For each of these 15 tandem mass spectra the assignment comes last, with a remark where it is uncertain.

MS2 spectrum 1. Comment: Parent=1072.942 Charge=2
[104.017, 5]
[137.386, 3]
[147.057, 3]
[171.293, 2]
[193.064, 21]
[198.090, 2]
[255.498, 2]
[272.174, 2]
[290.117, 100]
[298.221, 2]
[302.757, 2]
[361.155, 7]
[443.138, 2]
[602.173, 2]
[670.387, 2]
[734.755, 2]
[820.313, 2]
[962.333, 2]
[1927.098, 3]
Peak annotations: y1+ = 193.064; y2+ = 290.117; y3+ = 361.155; int DPDD = 443.138
Interpretation: AVDPDDIYSQDC[+71.0371]DIYAPC[+71.0371] (60%)

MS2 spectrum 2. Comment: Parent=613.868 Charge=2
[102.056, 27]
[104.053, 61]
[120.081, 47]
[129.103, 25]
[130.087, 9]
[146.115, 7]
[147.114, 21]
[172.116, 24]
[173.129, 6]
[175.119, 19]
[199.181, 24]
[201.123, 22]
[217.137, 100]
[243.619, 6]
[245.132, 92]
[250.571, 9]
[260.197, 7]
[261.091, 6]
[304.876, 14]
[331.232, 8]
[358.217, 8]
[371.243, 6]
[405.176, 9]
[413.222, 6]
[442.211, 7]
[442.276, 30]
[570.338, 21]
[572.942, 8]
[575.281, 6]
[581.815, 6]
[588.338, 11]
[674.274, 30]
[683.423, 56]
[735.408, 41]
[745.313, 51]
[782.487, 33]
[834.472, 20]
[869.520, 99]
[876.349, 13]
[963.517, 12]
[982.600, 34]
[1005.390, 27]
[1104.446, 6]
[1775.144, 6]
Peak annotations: y1+ = 175.119; y3+ = 371.243; y4+ = 442.276; y5+ = 570.338; y6+ = 683.423; y7+ = 782.487; y8+ = 869.520; y9+ = 982.600; b2+ = 245.132; b3+ = 358.217; a2+ = 217.137; int LS-CO = 173.129; int LS = 201.123; M immonium = 104.053
Interpretation: MLLSVLQAPVR (99%)
Taxon: Bacillus subtilis
Cleavage: one end was not made by the enzyme
Order taken from the database: M1-L2, P9-V10

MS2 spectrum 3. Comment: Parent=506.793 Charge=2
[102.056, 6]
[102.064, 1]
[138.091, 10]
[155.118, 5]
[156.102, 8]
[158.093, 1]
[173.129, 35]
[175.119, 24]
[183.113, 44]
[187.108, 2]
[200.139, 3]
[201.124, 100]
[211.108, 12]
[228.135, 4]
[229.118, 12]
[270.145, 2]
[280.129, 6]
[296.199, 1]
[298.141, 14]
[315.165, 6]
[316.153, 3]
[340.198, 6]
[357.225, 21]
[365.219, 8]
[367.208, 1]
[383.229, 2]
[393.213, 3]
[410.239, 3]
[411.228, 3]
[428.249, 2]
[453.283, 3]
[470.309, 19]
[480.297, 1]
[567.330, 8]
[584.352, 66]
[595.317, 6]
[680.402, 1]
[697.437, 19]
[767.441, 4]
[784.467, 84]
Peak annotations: y1+ = 175.119; y6+ = 697.437; y7+ = 784.467; b2+ = 229.118; b3+ = 316.153; b7+ = 767.441; y1-NH3+ = 158.093; y6-NH3+ = 680.402; b2-H2O+ = 211.108; b3-H2O+ = 298.141; b8-NH3++ = 411.228; a2+ = 201.124
Interpretation: DLSPK(+42.01)LAAR (80%)

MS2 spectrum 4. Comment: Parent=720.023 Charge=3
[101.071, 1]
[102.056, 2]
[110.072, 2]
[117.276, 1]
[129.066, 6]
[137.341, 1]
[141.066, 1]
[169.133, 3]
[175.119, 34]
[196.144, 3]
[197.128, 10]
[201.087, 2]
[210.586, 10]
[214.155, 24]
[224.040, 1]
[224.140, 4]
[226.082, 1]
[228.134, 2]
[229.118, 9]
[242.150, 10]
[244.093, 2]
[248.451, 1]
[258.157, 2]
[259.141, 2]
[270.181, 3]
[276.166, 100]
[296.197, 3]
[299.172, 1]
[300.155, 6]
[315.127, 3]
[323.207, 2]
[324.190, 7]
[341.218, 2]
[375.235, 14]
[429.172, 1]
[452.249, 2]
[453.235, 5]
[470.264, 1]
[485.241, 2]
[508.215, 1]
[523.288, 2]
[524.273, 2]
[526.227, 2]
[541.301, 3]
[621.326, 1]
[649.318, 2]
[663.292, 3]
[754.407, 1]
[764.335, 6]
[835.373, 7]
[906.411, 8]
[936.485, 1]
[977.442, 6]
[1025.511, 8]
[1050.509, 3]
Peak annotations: y1+ = 175.119; y2+ = 276.166; y3+ = 375.235; y4+ = 526.227; y5+ = 663.292; y6+ = 764.335; y7+ = 835.373; y8+ = 906.411; y9+ = 977.442; b2+ = 242.150; b3+ = 341.218; b4+ = 470.264; b5+ = 541.301; b8+ = 754.407; y2-H2O+ = 258.157; y2-NH3+ = 259.141; y4-H2O+ = 508.215; b2-H2O+ = 224.140; b3-H2O+ = 323.207; b3-NH3+ = 324.190; b4-H2O+ = 452.249; b4-NH3+ = 453.235; b5-H2O+ = 523.288; b5-NH3+ = 524.273; b10-H2O+ = 936.485; a1+ = 101.071; a2+ = 214.155; int GA = 129.066; int EA = 201.087; int EN-H2O = 226.082; int NI = 228.134; int VE = 229.118; int EN = 244.093; int NIA = 299.172; int VEA = 300.155; int AEN = 315.127; E immonium = 102.056; H immonium = 110.072
Interpretation: QIVEAVGGAENIAAATHC[+47.9847]VTR (40%)

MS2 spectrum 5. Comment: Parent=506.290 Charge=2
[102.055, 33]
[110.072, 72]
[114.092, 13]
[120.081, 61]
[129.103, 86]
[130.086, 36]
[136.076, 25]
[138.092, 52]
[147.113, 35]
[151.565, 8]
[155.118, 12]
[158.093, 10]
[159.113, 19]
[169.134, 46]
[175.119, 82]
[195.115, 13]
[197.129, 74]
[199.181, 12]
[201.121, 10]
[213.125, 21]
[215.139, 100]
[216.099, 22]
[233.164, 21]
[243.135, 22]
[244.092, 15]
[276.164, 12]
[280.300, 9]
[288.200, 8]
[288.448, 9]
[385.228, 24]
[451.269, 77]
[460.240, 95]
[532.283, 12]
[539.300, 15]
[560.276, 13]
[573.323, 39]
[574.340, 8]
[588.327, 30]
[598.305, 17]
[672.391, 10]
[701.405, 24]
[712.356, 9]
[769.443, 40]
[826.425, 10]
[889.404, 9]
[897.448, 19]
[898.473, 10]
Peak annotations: y1+ = 147.113; y4+ = 460.240; y5+ = 573.323; y6+ = 672.391; y7+ = 769.443; y7++ = 385.228; b2+ = 243.135; y1-H2O+ = 129.103; y1-NH3+ = 130.086; a2+ = 215.139; E immonium = 102.055
Interpretation: LEPVIPSEK (99%)
Taxon: Bacillus subtilis
Cleavage: one end was not made by the enzyme
Order taken from the database: L1-E2, P6-E8

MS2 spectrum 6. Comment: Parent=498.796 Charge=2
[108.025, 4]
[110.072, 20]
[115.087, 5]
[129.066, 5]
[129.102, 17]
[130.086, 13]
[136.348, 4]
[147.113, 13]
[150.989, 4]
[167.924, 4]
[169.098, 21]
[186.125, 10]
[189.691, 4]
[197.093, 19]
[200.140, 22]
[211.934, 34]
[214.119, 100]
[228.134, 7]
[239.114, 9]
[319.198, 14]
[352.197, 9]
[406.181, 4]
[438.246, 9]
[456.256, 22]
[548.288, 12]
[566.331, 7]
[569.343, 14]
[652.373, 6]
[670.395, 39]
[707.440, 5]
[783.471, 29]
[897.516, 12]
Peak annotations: y1+ = 147.113; y3+ = 319.198; y4+ = 456.256; y5+ = 569.343; y6+ = 670.395; y7+ = 783.471; y8+ = 897.516; b2+ = 214.119; y1-H2O+ = 129.102; y1-NH3+ = 130.086; y2-H2O+ = 200.140; y4-H2O+ = 438.246; y6-H2O+ = 652.373; b2-NH3+ = 197.093; a2+ = 186.125; int NI = 228.134; int HT = 239.114; int TIH = 352.197; H immonium = 110.072
Interpretation: VNITIHTAK (99%)
Taxon: Bacillus subtilis
Order taken from the database: T7-A8

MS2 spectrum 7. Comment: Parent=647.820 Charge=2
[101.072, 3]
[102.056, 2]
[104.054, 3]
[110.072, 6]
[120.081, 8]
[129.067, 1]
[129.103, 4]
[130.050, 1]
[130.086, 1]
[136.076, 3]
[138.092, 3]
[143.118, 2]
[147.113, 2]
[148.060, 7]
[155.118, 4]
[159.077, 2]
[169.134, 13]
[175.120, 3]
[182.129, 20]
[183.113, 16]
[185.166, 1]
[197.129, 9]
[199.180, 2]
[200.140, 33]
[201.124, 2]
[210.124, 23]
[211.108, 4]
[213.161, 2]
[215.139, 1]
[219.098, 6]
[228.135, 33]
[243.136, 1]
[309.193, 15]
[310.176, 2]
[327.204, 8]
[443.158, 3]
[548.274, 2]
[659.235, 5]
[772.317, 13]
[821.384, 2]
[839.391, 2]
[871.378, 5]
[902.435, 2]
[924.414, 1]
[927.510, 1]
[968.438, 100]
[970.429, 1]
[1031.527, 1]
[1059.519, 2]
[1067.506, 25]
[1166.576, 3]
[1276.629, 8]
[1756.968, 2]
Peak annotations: y1+ = 148.060; y2+ = 219.098; y6+ = 659.235; y7+ = 772.317; y8+ = 871.378; y9+ = 968.438; y10+ = 1067.506; y11+ = 1166.576; b2+ = 228.135; b3+ = 327.204; y1-H2O+ = 130.050; b2-H2O+ = 210.124; b2-NH3+ = 211.108; b3-H2O+ = 309.193; b3-NH3+ = 310.176; b10-NH3+ = 1059.519; a1+ = 101.072; a2+ = 200.140; int VP-CO = 169.134; int VL-CO = 185.166; int VP = 197.129; int VL = 213.161; int LT = 215.139; int PVLTD(+21.98) = 548.274; E immonium = 102.056; M immonium = 104.054
Interpretation: QVVPVLTDAMAE with a sodium ion in place of a proton (+21.982 Da) (unlocalised) (90%)
Taxon: Bacillus subtilis

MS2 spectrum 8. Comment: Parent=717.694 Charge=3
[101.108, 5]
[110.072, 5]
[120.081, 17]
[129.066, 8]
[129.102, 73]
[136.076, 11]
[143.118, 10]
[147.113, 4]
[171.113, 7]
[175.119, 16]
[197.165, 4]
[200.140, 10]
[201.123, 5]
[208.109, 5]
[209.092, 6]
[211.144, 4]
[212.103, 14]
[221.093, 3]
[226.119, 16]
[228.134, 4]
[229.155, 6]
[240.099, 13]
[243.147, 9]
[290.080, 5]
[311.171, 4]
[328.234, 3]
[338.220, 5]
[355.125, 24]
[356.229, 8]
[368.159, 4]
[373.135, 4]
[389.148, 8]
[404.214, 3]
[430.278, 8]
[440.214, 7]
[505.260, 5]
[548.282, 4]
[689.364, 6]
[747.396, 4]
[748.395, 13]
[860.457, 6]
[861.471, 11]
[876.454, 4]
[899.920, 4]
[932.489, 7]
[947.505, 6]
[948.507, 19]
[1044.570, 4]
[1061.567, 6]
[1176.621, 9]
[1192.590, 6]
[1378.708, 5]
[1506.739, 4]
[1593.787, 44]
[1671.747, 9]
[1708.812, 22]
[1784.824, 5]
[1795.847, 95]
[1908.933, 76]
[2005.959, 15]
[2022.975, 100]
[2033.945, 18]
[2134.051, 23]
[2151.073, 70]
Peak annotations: nothing assigned
Interpretation: none found

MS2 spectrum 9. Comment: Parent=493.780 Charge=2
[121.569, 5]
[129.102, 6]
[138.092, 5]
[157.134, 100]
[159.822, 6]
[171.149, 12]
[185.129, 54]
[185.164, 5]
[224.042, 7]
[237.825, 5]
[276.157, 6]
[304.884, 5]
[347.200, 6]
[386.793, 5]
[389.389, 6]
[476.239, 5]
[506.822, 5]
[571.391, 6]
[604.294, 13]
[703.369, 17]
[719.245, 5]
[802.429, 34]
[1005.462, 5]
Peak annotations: y2+ = 276.157; y4+ = 476.239; y5+ = 604.294; y6+ = 703.369; y7+ = 802.429; b2+ = 185.129; y1-H2O+ = 129.102; a2+ = 157.134
Interpretation: AIVVQEAQ(+0.98)K (98%)
Taxon: Bacillus subtilis
Order taken from the database: A1-I2, E6-A7, Q8-K9

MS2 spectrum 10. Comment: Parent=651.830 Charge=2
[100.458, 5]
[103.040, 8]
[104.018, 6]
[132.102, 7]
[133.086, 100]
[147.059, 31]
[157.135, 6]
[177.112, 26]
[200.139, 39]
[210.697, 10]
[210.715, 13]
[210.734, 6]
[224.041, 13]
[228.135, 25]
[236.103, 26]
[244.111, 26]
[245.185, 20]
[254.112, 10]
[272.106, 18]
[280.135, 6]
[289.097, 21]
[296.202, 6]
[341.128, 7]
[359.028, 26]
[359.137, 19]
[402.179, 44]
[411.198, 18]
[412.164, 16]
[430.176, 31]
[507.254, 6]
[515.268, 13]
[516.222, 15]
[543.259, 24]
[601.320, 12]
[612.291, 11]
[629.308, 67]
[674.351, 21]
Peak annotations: y1+ = 132.102; y2+ = 245.185; y6+ = 674.351; b2+ = 228.135; b3+ = 402.179; b4+ = 516.222; b5+ = 629.308; a2+ = 200.139; int PC[+71.0371]S-H2O = 341.128; int PC[+71.0371]S = 359.137; int PC[+71.0371]SA = 430.176; int PC[+71.0371]SAL = 543.259
Interpretation: NLC[+71.0371]NIPC[+71.0371]SALL (80%)

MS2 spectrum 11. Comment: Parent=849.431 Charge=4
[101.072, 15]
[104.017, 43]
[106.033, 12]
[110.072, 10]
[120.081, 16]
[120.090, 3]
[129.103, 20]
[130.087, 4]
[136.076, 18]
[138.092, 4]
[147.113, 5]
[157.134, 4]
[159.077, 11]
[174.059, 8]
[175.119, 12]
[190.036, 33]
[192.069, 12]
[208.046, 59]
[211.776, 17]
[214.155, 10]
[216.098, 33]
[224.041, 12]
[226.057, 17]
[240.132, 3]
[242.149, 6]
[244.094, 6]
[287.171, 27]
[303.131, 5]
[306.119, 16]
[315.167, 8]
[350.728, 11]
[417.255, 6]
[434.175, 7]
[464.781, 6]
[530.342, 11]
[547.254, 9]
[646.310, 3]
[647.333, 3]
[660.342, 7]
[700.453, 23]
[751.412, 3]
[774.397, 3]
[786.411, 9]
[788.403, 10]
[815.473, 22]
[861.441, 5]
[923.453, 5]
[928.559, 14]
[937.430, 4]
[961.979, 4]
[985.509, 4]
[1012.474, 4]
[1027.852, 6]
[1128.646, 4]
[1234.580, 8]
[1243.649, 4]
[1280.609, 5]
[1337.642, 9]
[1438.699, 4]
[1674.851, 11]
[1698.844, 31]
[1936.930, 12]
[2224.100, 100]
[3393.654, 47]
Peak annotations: y1+ = 147.113; y3+ = 417.255; y4+ = 530.342; y6+ = 700.453; y6++ = 350.728; y7+ = 815.473; y8+ = 928.559; y8++ = 464.781; y10+ = 1128.646; y11+ = 1243.649; b2+ = 159.077; b3+ = 216.098; b4+ = 315.167; b10+ = 985.509; b16++ = 788.403; b17+ = 1674.851; b19+ = 1936.930; b19+++ = 646.310; y1-H2O+ = 129.103; y1-NH3+ = 130.087; b12-NH3+ = 1234.580; a4+ = 287.171; Q immonium = 101.072; H immonium = 110.072; F immonium = 120.081
Interpretation: TGGVQN(+0.98)GITRHEGPAVVFDSQDEALDGIINRK (80%); else TGGVQ(+0.98)NGITRHEGPAVVFDSQDEALDGIINRK (5%)
Too few site-determining ions to place the modification firmly.
Taxon: Bacillus subtilis

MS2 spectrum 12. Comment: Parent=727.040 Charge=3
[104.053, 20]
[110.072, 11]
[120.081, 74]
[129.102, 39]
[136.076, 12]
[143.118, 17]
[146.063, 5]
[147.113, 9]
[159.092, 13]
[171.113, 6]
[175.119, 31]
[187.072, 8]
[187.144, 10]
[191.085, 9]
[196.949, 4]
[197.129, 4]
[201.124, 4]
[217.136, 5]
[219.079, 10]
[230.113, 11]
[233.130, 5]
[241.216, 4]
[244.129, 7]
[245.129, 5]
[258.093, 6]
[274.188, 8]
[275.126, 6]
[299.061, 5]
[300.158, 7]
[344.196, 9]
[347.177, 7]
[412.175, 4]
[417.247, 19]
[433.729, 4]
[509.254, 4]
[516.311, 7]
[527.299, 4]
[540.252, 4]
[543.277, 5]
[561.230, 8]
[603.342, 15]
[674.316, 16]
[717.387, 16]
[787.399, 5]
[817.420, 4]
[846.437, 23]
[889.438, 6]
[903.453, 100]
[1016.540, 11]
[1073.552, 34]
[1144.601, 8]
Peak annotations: y1+ = 175.119; y2+ = 274.188; y3+ = 417.247; y4+ = 516.311; y5+ = 603.342; y6+ = 717.387; y7+ = 846.437; y8+ = 903.453; y9+ = 1016.540; y10+ = 1073.552; y11+ = 1144.601; b2+ = 219.079; b6+ = 561.230; b7+ = 674.316; b8+ = 787.399; b3-H2O+ = 258.093; a2+ = 191.085; int GI-CO = 143.118; int GI = 171.113; int DA = 187.072; int TAG = 230.113; int SGV = 244.129; M immonium = 104.053; F immonium = 120.081
Interpretation: MSGVDAIIFTAGIGENSVE(+14.02)VR (90%)
Taxon: Bacillus subtilis
Order taken from the database: M1-S2, G3-A6, F9-T10

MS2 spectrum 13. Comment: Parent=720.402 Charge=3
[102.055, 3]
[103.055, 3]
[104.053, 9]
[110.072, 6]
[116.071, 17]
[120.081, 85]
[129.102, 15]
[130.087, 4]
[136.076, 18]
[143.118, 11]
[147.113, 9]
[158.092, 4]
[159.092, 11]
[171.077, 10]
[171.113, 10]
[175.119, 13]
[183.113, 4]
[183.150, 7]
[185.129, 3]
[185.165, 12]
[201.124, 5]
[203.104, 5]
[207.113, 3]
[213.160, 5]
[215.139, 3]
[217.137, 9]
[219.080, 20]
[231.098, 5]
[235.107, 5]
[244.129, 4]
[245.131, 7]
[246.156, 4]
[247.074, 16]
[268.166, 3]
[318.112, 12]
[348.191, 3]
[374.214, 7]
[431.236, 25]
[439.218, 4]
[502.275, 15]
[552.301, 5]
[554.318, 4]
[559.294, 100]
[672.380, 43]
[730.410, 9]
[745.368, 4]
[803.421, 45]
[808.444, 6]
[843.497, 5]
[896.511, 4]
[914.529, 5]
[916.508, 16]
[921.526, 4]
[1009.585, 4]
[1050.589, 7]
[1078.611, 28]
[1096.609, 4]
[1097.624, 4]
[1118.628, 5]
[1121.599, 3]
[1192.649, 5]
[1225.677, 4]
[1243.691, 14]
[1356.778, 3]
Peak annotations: y1+ = 175.119; y2+ = 246.156; y4+ = 374.214; y5+ = 431.236; y6+ = 502.275; y7+ = 559.294; y8+ = 672.380; y9+ = 803.421; y10+ = 916.508; b2+ = 213.160; b8+ = 896.511; b9+ = 1009.585; b11+ = 1243.691; b12+ = 1356.778; y1-NH3+ = 158.092; b5-H2O++ = 268.166; b10-H2O+ = 1078.611; b11-H2O+ = 1225.677; a2+ = 185.165; int IG-CO = 143.118; int IG = 171.113; int IS-H2O = 183.113; int IS = 201.124; int SE(+14.02)-CO = 203.104; int SF-CO = 207.113; int LM-CO = 217.137; int SE(+14.02) = 231.098; int SF = 235.107; int DK = 244.129; int LM = 245.131; int LSF = 348.191; int PISE(+14.02)L = 554.318; M immonium = 104.053; F immonium = 120.081
Interpretation: VLDKPISE(+14.02)LSFLMIGAGGAAR (60%); else VLD(+14.02)KPISELSFLMIGAGGAAR (25%)
Too few site-determining ions to place the modification firmly.
Taxon: Bacillus subtilis

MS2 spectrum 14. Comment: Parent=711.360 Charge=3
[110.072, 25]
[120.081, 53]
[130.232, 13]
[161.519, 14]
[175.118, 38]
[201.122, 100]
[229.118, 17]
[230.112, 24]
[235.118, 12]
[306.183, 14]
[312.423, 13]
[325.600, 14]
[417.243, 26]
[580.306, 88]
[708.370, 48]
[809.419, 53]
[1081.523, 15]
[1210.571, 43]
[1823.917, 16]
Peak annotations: y1+ = 175.118; y3+ = 417.243; y4+ = 580.306; y5+ = 708.370; y6+ = 809.419; b2+ = 229.118; b9+ = 1081.523; b10+ = 1210.571; a2+ = 201.122; int TQ = 230.112; int HP = 235.118; H immonium = 110.072; F immonium = 120.081
Interpretation: DLFQHPTIEELTQYVE(+14.02)R (85%)
Order taken from the database: D1-L2, F3-E9, V15-E16

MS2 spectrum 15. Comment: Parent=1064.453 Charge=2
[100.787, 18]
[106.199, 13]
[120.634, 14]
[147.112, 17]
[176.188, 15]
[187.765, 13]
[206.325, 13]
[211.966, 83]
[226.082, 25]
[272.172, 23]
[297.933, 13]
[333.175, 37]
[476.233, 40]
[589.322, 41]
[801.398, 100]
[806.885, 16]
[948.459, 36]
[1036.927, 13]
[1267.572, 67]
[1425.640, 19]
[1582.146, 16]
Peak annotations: y1+ = 147.112; y3+ = 333.175; y4+ = 476.233; y5+ = 589.322; y7+ = 801.398; y8+ = 948.459; y11+ = 1267.572; y13+ = 1425.640; b2-H2O+ = 226.082
Interpretation: ENDTDQGTGFDFPDIE(+14.02)GEK (40%)

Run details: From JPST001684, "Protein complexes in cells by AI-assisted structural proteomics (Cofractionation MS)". In terms of species, the sample is from Bacillus subtilis subsp. subtilis str. 168. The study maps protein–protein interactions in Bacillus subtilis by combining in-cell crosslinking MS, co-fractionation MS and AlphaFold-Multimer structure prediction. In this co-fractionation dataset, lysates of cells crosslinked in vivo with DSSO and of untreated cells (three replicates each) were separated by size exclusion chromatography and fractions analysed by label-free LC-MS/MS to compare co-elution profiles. Protease used: trypsin. Tandem mass spectra were obtained on Q Exactive.